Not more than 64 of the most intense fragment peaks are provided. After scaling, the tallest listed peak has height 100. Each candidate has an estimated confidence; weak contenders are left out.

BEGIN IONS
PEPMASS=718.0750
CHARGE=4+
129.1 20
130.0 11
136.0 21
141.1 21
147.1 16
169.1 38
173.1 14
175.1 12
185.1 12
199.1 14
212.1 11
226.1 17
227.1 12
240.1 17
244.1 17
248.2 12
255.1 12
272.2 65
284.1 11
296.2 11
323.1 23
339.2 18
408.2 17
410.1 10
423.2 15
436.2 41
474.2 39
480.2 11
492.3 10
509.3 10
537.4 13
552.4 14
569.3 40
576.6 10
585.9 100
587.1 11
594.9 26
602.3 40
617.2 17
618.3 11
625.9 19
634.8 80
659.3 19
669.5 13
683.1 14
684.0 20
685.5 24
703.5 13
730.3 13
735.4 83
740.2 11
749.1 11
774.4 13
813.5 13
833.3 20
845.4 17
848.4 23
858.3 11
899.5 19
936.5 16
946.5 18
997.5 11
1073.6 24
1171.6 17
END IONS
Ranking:
1. TPT[+79.9663]GNVWMTHEEMESLTAATKPETK: 0.50
2. T[+79.9663]PTGNVWMTHEEMESLTAATKPETK: 0.30
3. TPTGNVWMT[+79.9663]HEEMESLTAATKPETK: 0.10
4. TPTGNVWMTHEEMES[+79.9663]LTAATKPETK: 0.05
Positional isomers that this scan does not fully resolve.
Species: Mus musculus | Precursor neutral mass: 2868.271 Da
Peak assignments for the leading candidate:
| m/z | ion |
|---|---|
| 147.1 | y1 |
| 248.2 | y2 |
| 474.2 | y4 |
| 602.3 | y5 |
| 703.5 | y6 |
| 774.4 | y7 |
| 845.4 | y8 |
| 423.2 | y8^2 |
| 946.5 | y9 |
| 833.3 | y15^2 |
| 199.1 | b2 |
| 129.1 | y1-H2O |
| 339.2 | b4-H3PO4 |
| 552.4 | b6-H3PO4 |
| 749.1 | b13-H3PO4^2 |
| 813.5 | b14-H3PO4^2 |

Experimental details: This sample is of Mus musculus origin. Instrument = Orbitrap Fusion Lumos. Low-resolution MS/MS; allow 0.5 m/z on fragment masses.